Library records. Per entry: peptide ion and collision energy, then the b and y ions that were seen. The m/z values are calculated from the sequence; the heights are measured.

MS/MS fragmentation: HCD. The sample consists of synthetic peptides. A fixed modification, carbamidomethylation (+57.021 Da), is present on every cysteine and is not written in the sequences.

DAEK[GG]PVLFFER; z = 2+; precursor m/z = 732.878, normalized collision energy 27
175.119,20 (y1+)
187.071,40 (b2+)
304.162,10 (y2+)
316.114,50 (b3+)
451.230,60 (y3+)
558.252,210 (b4+)
575.324,170 (y8++)
598.298,80 (y4+)
639.846,50 (y9++)
675.364,30 (y10++)
711.382,70 (y5+)
754.373,20 (b6+)
810.451,30 (y6+)
867.457,20 (b7+)
907.504,999 (y7+)
1014.525,20 (b8+)
1149.641,40 (y8+)
1278.684,10 (y9+)

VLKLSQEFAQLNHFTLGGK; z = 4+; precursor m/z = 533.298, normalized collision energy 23
213.160,130 (b2+)
261.156,20 (y3+)
335.218,60 (b6++)
395.884,30 (y11+++)
399.740,140 (b7++)
437.233,30 (y8++)
444.907,90 (y12+++)
473.274,40 (b8++)
475.287,10 (y5+)
493.775,100 (y9++)
508.792,20 (b9++)
530.607,10 (y14+++)
541.371,20 (b5+)
557.804,150 (y10++)
559.618,10 (y15+++)
586.318,60 (b15+++)
593.322,579 (y11++)
597.313,10 (y16+++)
622.356,20 (y6+)
640.011,999 (y17+++)
666.857,519 (y12++)
669.429,50 (b6+)
677.706,769 (y18+++)
686.385,10 (b12++)
731.378,230 (y13++)
759.415,10 (y7+)
798.472,140 (b7+)
838.923,20 (y15++)
873.458,20 (y8+)
895.465,40 (y16++)
945.540,20 (b8+)
986.542,10 (y9+)

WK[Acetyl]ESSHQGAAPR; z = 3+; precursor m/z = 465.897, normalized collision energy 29
175.119,160 (y1+)
272.172,230 (y2+)
343.209,210 (y3+)
357.192,180 (b2+)
368.696,310 (y7++)
399.182,60 (b6++)
412.212,60 (y8++)
414.246,340 (y4+)
455.728,340 (y9++)
471.267,969 (y5+)
520.249,549 (y10++)
599.326,629 (y6+)
605.302,999 (y11++)
736.385,180 (y7+)
910.449,70 (y9+)